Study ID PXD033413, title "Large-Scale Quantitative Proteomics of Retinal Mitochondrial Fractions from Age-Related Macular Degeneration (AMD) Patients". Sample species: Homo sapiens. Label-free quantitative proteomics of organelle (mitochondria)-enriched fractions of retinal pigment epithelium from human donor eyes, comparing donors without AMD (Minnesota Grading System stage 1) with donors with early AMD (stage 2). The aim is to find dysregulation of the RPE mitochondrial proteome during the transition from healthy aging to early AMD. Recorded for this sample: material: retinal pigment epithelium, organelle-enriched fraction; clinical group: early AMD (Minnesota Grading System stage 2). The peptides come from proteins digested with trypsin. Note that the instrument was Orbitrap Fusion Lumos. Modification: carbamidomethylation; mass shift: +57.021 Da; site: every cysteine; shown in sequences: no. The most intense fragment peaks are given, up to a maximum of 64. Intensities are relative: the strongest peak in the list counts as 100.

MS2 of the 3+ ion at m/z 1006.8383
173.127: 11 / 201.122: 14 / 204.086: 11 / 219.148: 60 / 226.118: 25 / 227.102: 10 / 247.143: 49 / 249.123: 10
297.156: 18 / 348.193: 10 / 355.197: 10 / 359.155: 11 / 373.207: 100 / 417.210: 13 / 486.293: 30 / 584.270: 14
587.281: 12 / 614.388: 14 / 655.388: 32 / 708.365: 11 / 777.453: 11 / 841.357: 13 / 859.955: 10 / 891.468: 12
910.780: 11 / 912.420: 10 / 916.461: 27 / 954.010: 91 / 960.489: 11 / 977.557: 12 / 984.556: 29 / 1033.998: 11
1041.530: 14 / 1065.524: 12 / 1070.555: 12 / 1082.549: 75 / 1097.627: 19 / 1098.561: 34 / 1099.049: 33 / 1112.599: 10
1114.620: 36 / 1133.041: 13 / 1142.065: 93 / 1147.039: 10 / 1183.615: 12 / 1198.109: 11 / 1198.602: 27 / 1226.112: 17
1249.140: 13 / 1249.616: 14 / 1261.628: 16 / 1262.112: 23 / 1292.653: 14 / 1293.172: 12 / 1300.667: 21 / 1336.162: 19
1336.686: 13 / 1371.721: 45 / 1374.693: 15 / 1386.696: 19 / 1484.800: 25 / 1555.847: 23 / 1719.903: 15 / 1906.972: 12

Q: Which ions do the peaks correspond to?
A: y3+ = 373.207 | y4+ = 486.293 | y5+ = 614.388 | y6+ = 777.453 | y8+ = 977.557 | y9+ = 1114.620 | y11+ = 1300.667 | y12+ = 1371.721 | y13+ = 1484.800 | y14+ = 1555.847 | y15++ = 859.955 | y18++ = 1041.530 | y20++ = 1098.561 | y21++ = 1142.065 | y22++ = 1198.602 | y23++ = 1249.140 | y24++ = 1292.653 | y25++ = 1336.162 | y26++ = 1386.696 | b2+ = 247.143 | b3+ = 348.193 | y3-H2O+ = 355.197 | y21-H2O++ = 1133.041 | b4-H2O+ = 417.210 | a2+ = 219.148 | internal-IS-CO = 173.127 | internal-IS = 201.122 | internal-PE = 227.102 | internal-FT = 249.123

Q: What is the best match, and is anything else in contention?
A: VFTSSTISGGYAEYALAADHTVYKLPEK (very high)

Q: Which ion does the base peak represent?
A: m/z: 373.207 | Ion: y3+ | Description: the last 3 residues (PEK), charge 1+